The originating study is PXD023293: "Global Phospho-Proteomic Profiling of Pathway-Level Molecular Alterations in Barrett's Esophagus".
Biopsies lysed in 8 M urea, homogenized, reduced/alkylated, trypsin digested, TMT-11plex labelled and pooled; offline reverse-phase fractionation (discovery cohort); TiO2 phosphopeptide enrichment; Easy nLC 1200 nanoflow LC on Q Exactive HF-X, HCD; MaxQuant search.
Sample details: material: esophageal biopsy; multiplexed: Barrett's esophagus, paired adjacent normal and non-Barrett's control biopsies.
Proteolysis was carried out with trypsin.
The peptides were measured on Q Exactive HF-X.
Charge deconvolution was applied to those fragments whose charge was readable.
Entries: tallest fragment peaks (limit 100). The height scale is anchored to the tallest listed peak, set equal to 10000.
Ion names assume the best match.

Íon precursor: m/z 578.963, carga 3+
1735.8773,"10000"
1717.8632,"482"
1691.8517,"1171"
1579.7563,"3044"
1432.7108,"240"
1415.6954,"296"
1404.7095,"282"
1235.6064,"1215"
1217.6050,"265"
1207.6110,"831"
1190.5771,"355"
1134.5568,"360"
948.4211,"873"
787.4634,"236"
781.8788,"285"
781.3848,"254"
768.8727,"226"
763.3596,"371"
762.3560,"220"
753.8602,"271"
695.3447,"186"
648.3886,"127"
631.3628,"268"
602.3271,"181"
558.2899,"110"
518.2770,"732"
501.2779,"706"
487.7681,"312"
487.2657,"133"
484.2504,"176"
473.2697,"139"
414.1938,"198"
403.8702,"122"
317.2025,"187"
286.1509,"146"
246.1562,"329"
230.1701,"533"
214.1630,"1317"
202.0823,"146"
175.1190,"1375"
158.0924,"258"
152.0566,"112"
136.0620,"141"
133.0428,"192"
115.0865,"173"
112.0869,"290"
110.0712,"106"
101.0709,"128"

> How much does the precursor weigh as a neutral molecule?
The m/z less the proton mass (1.00728), all multiplied by 3, is 1733.867 Da.

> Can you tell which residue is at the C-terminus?
Arginine, symbol R.

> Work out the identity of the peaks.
[(175.1190, "y1 +R"), (501.2779, "y4 +PTQ"), (602.3271, "y5 +T"), (762.3560, "y6 +C(cam)"), (948.4211, "y8 +GE"), (1217.6050, "y10 +LR"), (317.2025, "b1 +(tmt)-S"), (518.2770, "b3 +SN"), (631.3628, "b4 +L"), (787.4634, "b5 +R"), (487.2657, "b7^2 +GE"), (1432.7108, "b11"), (158.0924, "y1-NH3"), (286.1509, "y2-NH3"), (484.2504, "y4-NH3"), (1404.7095, "a11"), (101.0709, "Q immonium"), (112.0869, "R-NH3 immonium"), (133.0428, "C(cam) immonium"), (230.1701, "intact tag")]

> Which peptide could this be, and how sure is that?
(tmt)-SSNLRGEC(cam)TPTQR (prob. 0.99)

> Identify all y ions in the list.
y1, y4, y5, y6, y8 and y10.

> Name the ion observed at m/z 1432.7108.
Ion: b11. m/z: 1432.7108. Corresponds to the first 11 residues (SSNLRGECTPT), charge 1+.